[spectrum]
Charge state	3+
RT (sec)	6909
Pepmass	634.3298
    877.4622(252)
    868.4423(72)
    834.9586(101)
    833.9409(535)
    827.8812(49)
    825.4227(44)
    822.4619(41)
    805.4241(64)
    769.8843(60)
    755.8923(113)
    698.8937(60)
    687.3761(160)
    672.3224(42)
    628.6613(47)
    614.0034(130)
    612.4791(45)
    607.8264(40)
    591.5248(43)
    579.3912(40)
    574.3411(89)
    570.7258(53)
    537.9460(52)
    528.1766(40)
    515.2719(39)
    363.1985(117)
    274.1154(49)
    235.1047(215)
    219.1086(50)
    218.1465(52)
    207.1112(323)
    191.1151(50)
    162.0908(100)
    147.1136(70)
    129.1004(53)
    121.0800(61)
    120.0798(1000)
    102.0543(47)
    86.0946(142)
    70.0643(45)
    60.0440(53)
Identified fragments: {"y1": 147.11, "y2": 218.15, "y6": 687.38, "y13 2+": 755.89, "y14 2+": 805.42, "y15 2+": 833.94, "y16 2+": 877.46, "b2": 235.10, "y1-H2O": 129.10, "y15-NH3 2+": 825.42, "y16-H2O 2+": 868.44, "b3-H2O": 274.12, "a2": 207.11, "p-NH3 3+": 628.66, "S immonium": 60.04, "L/I immonium": 86.09, "F immonium": 120.08}
Call: FSGVDLIEFALNQNLAK plus a sodium ion in place of a proton (+21.982 Da), site not determined
Est. probability: 0.40
Other candidates: something unlisted - 0.60

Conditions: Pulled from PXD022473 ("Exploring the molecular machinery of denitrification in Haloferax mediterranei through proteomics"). Sample: Haloferax mediterranei ATCC 33500. Conditions of this sample: strain: R-4 (ATCC 33500); material: membrane fraction (detergent micelles); genotype: wild type; treatment: anaerobic with 50 mM nitrate (denitrifying); time: 6 days anaerobic incubation; medium: 20% salt water with 0.5% yeast extract; extract: Triton X-100 solubilised membrane proteins; method: reversed-phase peptide LC, positive ESI QTOF, Auto MS/MS. The digest was prepared with trypsin. Which fragmentation method? CID.